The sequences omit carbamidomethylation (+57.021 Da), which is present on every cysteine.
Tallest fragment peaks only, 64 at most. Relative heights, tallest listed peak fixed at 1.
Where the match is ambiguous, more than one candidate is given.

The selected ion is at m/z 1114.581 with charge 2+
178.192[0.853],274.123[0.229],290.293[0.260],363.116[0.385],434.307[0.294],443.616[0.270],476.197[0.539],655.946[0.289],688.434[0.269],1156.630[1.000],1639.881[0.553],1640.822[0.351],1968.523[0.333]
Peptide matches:
1. ICMAIPAMAIPPLIMDTLEK [possible]
Marked peaks:
ion	m/z
y10+	1156.630
y15+	1639.881
b2+	274.123
b4+	476.197
internal CMA	363.116

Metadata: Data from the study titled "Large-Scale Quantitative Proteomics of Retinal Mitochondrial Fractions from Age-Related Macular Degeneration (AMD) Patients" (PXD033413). organism=Homo sapiens. Experimental condition: material: retinal pigment epithelium, organelle-enriched fraction; clinical group: early AMD (Minnesota Grading System stage 2). The digestion used trypsin. Measurements were performed with Orbitrap Fusion Lumos as the instrument.